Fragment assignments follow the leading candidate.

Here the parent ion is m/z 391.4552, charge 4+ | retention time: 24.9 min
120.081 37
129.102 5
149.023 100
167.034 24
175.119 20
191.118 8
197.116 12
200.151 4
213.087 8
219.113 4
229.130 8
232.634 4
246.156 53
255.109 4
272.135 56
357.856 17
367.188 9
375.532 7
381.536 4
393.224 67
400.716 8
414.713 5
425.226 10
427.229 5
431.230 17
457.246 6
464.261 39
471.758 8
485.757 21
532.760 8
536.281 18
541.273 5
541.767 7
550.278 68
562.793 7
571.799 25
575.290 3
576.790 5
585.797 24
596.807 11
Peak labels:
m/z 175.119: y1
m/z 246.156: y2
m/z 393.224: y3
m/z 197.116: y3^2+
m/z 464.261: y4
m/z 232.634: y4^2+
m/z 532.760: y9^2+
m/z 596.807: y10^2+
m/z 431.230: y11^3+
m/z 272.135: b2
m/z 457.246: b7^2+
m/z 485.757: b8^2+
m/z 550.278: b9^2+
m/z 367.188: b9^3+
m/z 585.797: b10^2+
m/z 229.130: y2-NH3
m/z 575.290: y5-H2O
m/z 255.109: b2-NH3
m/z 541.273: b9-H2O^2+
m/z 541.767: b9-NH3^2+
m/z 576.790: b10-H2O^2+
m/z 191.118: int(AF-CO)
m/z 219.113: int(AF)
m/z 120.081: immonium F
Match: RDVKREEGEAFAR - 0.99
Precursor error: -2.8 ppm; Explained intensity: 66%; Protein match: Ras-related protein Rab-2B (RAB2B, Q8WUD1); Stretches of unproven order: R1-D2, R5-E7

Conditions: Taxonomy: Homo sapiens. Enzymatic digestion was performed using trypsin. These are HCD spectra.